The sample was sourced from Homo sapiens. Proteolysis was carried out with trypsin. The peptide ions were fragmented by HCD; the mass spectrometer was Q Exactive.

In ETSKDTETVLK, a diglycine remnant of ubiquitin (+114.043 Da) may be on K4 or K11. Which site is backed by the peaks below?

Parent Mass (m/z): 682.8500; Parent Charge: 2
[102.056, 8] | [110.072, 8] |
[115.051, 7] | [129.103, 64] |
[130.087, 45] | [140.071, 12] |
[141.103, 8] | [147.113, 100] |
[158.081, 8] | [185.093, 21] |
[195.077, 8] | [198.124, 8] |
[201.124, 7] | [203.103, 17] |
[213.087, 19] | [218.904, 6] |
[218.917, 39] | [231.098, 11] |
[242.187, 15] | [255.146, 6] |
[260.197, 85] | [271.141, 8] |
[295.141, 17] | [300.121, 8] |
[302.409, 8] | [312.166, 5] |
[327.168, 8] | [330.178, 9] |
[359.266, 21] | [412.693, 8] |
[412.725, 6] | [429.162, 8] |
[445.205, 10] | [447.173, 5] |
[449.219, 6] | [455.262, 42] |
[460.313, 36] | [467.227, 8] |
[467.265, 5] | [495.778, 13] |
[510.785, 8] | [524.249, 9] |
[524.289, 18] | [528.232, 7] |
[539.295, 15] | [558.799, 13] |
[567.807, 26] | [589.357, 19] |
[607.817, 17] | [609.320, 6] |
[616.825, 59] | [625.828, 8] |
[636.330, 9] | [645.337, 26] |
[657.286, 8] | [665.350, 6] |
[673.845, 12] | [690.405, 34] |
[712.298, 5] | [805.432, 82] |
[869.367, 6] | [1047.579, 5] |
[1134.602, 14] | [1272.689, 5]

The site turns out to be K4: ETSK(+114.04)DTETVLK. Compatible with y1 at 147.113, y2 at 260.197 and y7 at 805.432: K4. Not compatible: K11.

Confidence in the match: 99%
Fragment ions:
a1	102.056
y1-H2O	129.103
y1-NH3	130.087
y1	147.113
int TV	201.124
a2	203.103
b2-H2O	213.087
b2	231.098
y2-H2O	242.187
y2	260.197
b3-H2O	300.121
int SK(+114.04)-H2O	312.166
int SK(+114.04)	330.178
y3	359.266
int SK(+114.04)D	445.205
int DTET	447.173
y4	460.313
y8(2+)	524.289
y9-H2O(2+)	558.799
y9(2+)	567.807
y5	589.357
y10-H2O(2+)	609.320
b5-H2O	657.286
precursor-H2O(2+)	673.845
y6	690.405
y7	805.432
y8	1047.579
y9	1134.602